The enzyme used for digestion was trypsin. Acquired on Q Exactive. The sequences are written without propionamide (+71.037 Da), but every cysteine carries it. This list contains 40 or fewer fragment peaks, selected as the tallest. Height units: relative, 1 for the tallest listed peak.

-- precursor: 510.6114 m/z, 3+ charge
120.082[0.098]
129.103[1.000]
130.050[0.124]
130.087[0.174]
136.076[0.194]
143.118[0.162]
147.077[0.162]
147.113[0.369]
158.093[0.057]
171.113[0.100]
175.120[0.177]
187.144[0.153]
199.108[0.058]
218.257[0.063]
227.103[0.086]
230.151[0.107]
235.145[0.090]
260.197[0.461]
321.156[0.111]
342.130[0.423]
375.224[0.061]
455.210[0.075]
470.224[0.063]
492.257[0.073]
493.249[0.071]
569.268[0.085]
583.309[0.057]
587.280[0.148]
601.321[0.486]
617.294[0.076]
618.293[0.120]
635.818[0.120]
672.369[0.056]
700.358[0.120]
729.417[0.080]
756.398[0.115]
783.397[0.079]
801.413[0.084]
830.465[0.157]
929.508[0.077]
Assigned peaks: {"129.103": "y1-H2O", "130.087": "y1-NH3", "147.113": "y1", "199.108": "internal PE-CO", "227.103": "internal PE", "230.151": "internal TK", "260.197": "y2", "342.130": "internal PED", "375.224": "y3", "470.224": "internal KPED", "569.268": "b6-H2O", "583.309": "y5-H2O", "587.280": "b6", "601.321": "y5", "635.818": "b12^2", "672.369": "a7", "700.358": "b7", "729.417": "y6", "783.397": "b8-H2O", "801.413": "b8", "830.465": "y7", "929.508": "b9"}
Peptide: KGNEGTITKPEDLK [high, 99%]
Modified residues: none
Calculated monoisotopic mass: 1528.8097 Da
Precursor mass error: +1.8 ppm
Bond coverage: 7 of 13
Observed mass: 1528.812 Da
Order taken from the database: K1-T6, P10-E11